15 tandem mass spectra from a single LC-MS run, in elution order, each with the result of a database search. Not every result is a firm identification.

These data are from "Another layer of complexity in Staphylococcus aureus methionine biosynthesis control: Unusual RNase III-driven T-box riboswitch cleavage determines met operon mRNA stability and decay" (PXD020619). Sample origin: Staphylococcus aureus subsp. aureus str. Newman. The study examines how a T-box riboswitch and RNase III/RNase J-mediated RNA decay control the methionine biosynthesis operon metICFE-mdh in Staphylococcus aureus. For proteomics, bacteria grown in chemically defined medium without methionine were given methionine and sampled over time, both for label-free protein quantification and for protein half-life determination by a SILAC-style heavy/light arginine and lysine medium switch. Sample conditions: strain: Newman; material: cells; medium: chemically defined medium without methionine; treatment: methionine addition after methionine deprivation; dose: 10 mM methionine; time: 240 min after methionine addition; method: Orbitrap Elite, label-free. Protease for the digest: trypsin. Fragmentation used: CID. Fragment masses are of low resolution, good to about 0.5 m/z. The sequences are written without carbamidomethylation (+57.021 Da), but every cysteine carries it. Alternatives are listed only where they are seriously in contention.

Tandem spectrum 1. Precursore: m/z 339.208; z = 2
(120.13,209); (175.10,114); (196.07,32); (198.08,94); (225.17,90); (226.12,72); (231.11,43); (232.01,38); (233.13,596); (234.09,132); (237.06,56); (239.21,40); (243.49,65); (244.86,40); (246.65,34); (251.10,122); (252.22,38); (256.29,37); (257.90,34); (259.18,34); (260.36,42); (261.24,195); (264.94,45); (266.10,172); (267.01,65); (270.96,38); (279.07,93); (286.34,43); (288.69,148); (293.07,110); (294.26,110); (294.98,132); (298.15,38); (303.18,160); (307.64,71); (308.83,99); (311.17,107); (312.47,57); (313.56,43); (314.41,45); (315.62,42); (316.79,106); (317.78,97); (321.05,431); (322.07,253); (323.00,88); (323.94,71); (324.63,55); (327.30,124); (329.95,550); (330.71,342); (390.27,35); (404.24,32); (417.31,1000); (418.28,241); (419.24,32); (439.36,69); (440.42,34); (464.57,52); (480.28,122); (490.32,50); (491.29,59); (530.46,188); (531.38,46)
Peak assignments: no ion series assigned
Peptide: not identified
Observed mass: 676.401 Da

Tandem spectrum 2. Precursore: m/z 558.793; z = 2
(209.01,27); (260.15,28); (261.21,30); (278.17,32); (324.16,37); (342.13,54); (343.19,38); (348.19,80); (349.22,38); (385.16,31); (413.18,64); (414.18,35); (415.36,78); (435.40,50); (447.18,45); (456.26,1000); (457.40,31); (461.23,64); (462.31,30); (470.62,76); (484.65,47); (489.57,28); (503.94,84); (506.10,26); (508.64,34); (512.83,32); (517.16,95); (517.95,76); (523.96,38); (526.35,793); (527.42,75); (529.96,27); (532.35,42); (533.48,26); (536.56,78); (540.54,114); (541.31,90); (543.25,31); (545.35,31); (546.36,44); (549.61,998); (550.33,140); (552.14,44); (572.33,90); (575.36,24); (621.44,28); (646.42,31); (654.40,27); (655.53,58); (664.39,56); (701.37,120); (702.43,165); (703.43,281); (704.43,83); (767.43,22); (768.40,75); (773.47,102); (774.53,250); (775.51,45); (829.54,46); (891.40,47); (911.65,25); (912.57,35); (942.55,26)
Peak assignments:
y3 +FIR	435.40
y4 +H	572.33
y5 +E	701.37
b5	545.35
b8 +HFI	942.55
b6-H2O	664.39
a3	260.15
precursor-H2O^2+	549.61
Peptide: GTEKEHFIR
Assignment confidence: likely
Also possible: none in contention
Observed mass: 1115.571 Da

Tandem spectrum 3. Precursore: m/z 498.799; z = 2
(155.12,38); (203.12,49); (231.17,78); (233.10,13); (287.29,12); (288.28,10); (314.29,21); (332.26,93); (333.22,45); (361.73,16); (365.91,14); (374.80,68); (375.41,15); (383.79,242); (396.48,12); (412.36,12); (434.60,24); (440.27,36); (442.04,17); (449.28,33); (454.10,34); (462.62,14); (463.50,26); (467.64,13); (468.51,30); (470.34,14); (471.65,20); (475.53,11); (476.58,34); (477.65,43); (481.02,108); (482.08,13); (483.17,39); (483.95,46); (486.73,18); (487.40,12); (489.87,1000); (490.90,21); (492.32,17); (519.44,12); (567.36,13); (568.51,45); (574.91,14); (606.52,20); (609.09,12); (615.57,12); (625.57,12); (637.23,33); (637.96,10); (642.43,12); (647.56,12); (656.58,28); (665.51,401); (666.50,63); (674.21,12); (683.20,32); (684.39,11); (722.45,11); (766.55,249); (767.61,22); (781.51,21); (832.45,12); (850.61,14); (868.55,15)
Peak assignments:
y5	568.51
y6 +P	665.51
y7 +T	766.55
y7^2+	383.79
y8^2+ +M	449.28
b2 +VM	231.17
b3 +T	332.26
b3-H2O	314.29
a2	203.12
precursor-H2O^2+	489.87
y6 isotope	666.50
y7 isotope	767.61
Peptide: VMTPPPVKK
Assignment confidence: probable
Also possible: none in contention
Calculated monoisotopic mass: 995.5838 Da | Share of listed intensity explained: 66% | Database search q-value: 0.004 | Observed mass: 995.583 Da | Residues whose order the peaks leave open: P5-K9

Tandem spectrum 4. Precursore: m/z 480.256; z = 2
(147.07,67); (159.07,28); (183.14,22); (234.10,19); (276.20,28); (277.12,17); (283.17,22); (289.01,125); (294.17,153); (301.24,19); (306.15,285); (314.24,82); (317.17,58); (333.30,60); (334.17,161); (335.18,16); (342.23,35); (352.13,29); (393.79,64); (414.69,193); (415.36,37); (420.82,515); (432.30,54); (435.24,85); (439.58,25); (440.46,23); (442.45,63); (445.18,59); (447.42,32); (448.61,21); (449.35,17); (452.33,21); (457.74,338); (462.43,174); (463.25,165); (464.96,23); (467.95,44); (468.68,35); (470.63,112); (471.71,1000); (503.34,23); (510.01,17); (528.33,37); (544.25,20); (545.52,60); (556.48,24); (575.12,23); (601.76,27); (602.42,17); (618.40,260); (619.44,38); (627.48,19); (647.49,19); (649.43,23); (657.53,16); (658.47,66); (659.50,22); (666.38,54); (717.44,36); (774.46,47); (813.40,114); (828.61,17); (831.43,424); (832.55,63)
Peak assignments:
y1 +K	147.07
y2 +F	294.17
y6	774.46
y7 +G	831.43
b5	503.34
b6 +Y	666.38
b7 +F	813.40
y2-H2O	276.20
precursor-H2O^2+	471.71
y7 isotope	832.55
Peptide: KGSMVYFK
Assignment confidence: probable
Also possible: none in contention
Calculated monoisotopic mass: 958.4946 Da | Share of listed intensity explained: 34% | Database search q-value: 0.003 | Observed mass: 958.497 Da | Residues whose order the peaks leave open: S3-V5

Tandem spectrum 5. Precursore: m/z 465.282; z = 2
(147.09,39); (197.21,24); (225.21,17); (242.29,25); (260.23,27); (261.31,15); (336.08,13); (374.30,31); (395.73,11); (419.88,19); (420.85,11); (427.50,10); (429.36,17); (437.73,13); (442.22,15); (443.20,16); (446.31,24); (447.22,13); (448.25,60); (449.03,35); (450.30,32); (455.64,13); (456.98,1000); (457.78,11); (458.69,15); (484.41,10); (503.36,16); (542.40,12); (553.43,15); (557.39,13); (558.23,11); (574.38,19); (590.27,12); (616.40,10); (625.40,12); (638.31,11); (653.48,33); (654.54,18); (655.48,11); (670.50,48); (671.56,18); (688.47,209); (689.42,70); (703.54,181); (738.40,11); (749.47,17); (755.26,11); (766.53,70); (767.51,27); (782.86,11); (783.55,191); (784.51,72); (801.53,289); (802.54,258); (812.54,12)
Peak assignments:
y1 +K	147.09
y2 +L	260.23
y3 +W	446.31
y5 +NQ	688.47
y6 +L	801.53
b5	670.50
b6 +L	783.55
b5-NH3	653.48
b6-NH3	766.53
b5-NH3 isotope	654.54
b5 isotope	671.56
y5 isotope	689.42
b6-NH3 isotope	767.51
Peptide: KLNQWLK
Assignment confidence: probable
Also possible: none in contention
Calculated monoisotopic mass: 928.5494 Da | Share of listed intensity explained: 33% | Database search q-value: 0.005 | Observed mass: 928.549 Da | Residues whose order the peaks leave open: N3-Q4

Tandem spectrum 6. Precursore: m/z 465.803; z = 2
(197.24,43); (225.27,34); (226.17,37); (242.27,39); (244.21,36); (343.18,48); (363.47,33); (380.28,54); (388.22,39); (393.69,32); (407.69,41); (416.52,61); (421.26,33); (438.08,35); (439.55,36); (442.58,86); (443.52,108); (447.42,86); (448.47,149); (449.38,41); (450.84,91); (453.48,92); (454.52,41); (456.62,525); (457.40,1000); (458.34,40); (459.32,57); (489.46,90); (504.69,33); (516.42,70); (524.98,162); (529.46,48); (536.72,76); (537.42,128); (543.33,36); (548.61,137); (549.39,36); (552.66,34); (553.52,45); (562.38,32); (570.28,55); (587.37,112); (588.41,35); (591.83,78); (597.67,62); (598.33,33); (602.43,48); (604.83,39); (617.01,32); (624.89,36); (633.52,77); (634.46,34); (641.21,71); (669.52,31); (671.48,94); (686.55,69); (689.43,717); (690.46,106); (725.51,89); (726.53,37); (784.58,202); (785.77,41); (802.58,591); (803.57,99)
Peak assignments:
y5	489.46
y6 +L	602.43
y7 +S	689.43
y8 +L	802.58
b5	543.33
b7 +GA	671.48
b8 +I	784.58
b2-NH3	225.27
precursor-H2O^2+	456.62
y7 isotope	690.46
b8 isotope	785.77
y8 isotope	803.57
Peptide: KLSLTGAIK
Assignment confidence: probable
Also possible: none in contention
Calculated monoisotopic mass: 929.5910 Da | Share of listed intensity explained: 39% | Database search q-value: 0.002 | Observed mass: 929.591 Da | Residues whose order the peaks leave open: G6-A7

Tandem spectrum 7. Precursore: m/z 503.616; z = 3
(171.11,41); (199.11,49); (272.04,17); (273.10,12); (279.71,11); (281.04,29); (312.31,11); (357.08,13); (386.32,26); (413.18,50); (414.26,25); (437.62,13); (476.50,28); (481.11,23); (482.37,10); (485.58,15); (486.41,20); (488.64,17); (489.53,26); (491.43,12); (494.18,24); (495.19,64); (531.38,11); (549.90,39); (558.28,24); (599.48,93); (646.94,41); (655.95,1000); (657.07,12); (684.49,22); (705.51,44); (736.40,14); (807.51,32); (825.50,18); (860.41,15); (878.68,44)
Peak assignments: no ion series assigned
Peptide: not identified
Observed mass: 1507.826 Da

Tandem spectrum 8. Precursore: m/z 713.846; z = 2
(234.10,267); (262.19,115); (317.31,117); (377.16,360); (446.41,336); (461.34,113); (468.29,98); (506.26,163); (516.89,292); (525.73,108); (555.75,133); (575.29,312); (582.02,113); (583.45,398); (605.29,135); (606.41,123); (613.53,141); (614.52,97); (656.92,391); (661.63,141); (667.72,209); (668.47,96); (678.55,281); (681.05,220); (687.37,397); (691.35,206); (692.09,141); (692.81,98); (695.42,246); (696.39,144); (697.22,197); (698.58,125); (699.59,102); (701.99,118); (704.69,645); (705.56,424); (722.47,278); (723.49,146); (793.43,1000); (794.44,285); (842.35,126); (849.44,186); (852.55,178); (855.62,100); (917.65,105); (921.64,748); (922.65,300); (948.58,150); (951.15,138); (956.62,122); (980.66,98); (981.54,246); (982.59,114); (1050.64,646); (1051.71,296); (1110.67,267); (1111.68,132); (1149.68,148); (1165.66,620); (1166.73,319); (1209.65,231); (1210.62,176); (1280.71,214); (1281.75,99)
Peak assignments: no ion series assigned
Peptide: none found
Observed mass: 1425.677 Da

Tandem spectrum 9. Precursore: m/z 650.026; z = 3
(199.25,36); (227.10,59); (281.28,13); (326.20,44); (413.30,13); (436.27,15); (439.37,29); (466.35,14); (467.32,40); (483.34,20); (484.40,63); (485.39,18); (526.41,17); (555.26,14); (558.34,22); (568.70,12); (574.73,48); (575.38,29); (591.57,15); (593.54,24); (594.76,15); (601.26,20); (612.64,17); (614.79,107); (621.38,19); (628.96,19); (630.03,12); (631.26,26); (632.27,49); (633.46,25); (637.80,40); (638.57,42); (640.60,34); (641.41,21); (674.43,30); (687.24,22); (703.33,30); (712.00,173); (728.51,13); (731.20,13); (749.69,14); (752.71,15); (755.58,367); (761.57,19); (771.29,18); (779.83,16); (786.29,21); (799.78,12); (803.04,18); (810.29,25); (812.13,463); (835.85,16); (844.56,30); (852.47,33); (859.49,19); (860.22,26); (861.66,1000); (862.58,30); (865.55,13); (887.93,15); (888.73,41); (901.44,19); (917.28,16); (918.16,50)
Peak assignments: no ion series assigned
Peptide: no reliable match
Observed mass: 1947.056 Da

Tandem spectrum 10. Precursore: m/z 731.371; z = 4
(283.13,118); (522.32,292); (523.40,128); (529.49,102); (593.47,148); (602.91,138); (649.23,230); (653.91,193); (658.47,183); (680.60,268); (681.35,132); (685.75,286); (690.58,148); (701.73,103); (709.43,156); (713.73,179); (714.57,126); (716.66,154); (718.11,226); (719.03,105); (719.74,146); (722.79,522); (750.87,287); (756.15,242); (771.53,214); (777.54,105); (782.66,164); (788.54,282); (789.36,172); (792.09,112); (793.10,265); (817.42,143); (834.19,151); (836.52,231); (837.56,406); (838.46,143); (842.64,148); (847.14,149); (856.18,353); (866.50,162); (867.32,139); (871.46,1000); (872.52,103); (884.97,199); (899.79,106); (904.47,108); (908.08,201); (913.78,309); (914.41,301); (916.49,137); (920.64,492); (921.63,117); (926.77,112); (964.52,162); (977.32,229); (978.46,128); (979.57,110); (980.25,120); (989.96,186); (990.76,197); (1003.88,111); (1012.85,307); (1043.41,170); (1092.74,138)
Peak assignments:
y7	817.42
y8 +F	964.52
y14^2+	856.18
y15^2+ +E	920.64
y16^2+ +L	977.32
y17^2+ +A	1012.85
y23^3+	913.78
b6	658.47
b7 +I	771.53
b14^2+	793.10
b15^2+ +F	866.50
b17^2+ +VQ	980.25
Peptide: ALSKEEIKALEEENFVQFHTATMEK
Assignment confidence: confident
Also possible: none in contention
Calculated monoisotopic mass: 2921.4481 Da | Share of listed intensity explained: 23% | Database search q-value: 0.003 | Observed mass: 2921.455 Da | Residues whose order the peaks leave open: A1-L2, S3-E6, E12-N14, V16-Q17, H19-K25

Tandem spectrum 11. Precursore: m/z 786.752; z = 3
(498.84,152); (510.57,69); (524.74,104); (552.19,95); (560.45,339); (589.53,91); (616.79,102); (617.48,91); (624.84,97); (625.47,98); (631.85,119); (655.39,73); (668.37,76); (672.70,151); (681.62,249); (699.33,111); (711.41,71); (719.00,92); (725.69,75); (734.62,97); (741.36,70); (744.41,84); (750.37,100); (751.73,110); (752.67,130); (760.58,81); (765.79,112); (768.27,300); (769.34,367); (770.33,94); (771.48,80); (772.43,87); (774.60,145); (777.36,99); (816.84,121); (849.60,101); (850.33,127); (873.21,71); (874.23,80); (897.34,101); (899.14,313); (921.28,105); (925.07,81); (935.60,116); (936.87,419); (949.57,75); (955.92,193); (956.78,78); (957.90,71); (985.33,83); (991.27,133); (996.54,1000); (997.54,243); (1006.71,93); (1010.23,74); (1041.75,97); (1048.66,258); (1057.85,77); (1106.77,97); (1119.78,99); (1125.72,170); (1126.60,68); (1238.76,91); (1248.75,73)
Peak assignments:
y8	996.54
y9 +E	1125.72
y10 +L	1238.76
y11^2+ +A	655.39
b9	935.60
b10 +I	1048.66
b10^2+	524.74
b11 +A	1119.78
b11^2+	560.45
b13^2+ +LE	681.62
b19^2+	1041.75
b13-H2O^2+	672.70
y4 or b11-NH3^2+	552.19
y6 or y13-H2O^2+	752.67
y8 isotope	997.54
y9 isotope	1126.60
Peptide: ITHGEINAVIALEPFTVEFEK selected as M+1
Assignment confidence: probable
Also possible: none in contention
Calculated monoisotopic mass: 2356.2315 Da | Share of listed intensity explained: 37% | Observed mass: 2357.234 Da (M+1 peak) | Residues whose order the peaks leave open: I1-V9, P14-F19, E20-K21

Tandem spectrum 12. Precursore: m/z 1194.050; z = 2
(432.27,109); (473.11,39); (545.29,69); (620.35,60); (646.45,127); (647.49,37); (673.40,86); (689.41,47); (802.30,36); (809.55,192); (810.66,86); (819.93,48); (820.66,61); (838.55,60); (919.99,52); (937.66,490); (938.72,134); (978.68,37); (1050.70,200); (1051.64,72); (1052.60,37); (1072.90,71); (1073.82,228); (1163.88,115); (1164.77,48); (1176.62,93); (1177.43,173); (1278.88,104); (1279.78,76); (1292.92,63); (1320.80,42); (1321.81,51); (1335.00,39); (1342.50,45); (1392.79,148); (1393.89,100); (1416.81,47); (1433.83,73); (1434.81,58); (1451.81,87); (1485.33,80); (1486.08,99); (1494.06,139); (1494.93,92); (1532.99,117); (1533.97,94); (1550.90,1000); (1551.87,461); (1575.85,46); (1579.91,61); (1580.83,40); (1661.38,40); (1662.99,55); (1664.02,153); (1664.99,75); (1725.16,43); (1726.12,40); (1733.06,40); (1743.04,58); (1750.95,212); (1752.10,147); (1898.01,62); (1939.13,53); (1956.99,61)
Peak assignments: no ion series assigned
Peptide: unknown
Observed mass: 2386.085 Da

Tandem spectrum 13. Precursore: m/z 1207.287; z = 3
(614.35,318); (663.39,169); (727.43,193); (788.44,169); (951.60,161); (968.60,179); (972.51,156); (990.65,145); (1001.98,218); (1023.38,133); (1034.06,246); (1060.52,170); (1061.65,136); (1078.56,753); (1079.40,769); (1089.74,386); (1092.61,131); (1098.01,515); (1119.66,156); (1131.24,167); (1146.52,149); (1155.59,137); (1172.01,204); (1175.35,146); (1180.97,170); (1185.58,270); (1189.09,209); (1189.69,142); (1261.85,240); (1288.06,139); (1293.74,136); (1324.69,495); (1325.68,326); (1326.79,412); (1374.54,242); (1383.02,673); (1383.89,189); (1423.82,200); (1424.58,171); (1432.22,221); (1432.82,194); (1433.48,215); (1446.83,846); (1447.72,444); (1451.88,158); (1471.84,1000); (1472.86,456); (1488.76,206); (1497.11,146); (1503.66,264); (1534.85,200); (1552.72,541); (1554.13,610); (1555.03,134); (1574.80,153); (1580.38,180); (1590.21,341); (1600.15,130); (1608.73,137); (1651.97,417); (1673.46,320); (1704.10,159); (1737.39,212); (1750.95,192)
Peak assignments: no ion series assigned
Peptide: none found
Observed mass: 3618.839 Da

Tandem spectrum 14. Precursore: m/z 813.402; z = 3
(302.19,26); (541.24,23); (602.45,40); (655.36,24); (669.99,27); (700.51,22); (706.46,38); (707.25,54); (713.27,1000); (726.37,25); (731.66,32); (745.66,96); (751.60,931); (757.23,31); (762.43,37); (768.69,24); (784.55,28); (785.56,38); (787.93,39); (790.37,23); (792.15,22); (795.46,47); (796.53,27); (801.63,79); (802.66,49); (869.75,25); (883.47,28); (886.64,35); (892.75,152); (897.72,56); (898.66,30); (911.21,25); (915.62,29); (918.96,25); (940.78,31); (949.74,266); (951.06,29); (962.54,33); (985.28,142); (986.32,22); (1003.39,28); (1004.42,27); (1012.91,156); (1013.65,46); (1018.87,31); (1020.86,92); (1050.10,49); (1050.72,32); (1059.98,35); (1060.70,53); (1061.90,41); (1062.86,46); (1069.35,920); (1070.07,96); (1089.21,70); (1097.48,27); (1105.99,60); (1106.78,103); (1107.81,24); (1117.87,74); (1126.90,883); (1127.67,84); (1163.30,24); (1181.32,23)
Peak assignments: no ion series assigned
Peptide: none found
Observed mass: 2437.184 Da

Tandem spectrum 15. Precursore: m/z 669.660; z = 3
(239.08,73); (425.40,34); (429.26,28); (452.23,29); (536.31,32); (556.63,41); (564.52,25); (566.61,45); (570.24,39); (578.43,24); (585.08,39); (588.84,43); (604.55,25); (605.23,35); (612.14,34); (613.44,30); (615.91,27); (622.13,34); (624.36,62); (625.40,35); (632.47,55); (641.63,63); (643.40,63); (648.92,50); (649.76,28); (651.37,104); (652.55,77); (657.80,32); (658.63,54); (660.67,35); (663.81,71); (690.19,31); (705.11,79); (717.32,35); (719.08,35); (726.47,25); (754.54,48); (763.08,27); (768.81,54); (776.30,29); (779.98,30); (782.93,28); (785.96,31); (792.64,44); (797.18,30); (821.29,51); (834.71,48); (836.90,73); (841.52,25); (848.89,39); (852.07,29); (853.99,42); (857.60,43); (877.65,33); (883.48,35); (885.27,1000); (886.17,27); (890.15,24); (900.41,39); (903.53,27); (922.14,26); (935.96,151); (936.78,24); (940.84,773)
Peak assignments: no ion series assigned
Peptide: unassigned
Observed mass: 2005.958 Da